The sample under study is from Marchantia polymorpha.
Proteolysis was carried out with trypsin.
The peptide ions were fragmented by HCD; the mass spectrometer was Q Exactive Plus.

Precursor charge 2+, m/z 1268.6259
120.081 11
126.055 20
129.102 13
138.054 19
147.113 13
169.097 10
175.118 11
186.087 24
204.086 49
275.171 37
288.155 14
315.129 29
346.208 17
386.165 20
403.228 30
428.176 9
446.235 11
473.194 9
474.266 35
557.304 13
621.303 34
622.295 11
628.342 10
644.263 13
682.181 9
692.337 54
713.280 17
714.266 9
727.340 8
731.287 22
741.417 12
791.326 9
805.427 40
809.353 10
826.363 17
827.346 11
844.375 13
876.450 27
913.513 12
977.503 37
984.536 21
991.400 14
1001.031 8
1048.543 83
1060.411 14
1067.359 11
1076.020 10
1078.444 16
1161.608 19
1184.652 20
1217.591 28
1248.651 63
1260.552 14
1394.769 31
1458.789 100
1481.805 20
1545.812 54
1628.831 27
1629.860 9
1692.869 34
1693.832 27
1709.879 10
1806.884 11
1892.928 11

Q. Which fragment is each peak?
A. 147.113 (y1 +K), 275.171 (y3 +GA), 346.208 (y4 +A), 403.228 (y5 +G), 474.266 (y6 +A), 621.303 (y7 +M(+15.99)), 692.337 (y8 +A), 805.427 (y9 +L), 876.450 (y10 +A), 977.503 (y11 +T), 1048.543 (y12 +A), 1161.608 (y13 +I), 1248.651 (y14 +S), 1458.789 (y16 +PI), 1545.812 (y17 +S), 1692.869 (y18 +M(+15.99)), 186.087 (b2 +NA), 315.129 (b3 +E), 386.165 (b4 +A), 473.194 (b5 +S), 644.263 (b7 +GN), 731.287 (b8 +S), 844.375 (b9 +L), 991.400 (b10 +M(+15.99)), 1078.444 (b11 +S), 129.102 (y1-H2O), 557.304 (y7-CH4SO), 628.342 (y8-CH4SO), 741.417 (y9-CH4SO), 984.536 (y12-CH4SO), 1184.652 (y14-CH4SO), 713.280 (b8-H2O), 714.266 (b8-NH3), 826.363 (b9-H2O), 827.346 (b9-NH3)

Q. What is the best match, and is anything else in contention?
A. {"NAEASGNSLM(+15.99)SPISIATALAM(+15.99)AGAGAK": 0.99}

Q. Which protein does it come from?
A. Serpin domain-containing protein (AXG93_4461s1320, A0A176WRI7), residues 25 to 51 (shared; other genes: 1).

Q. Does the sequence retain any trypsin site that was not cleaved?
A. Zero.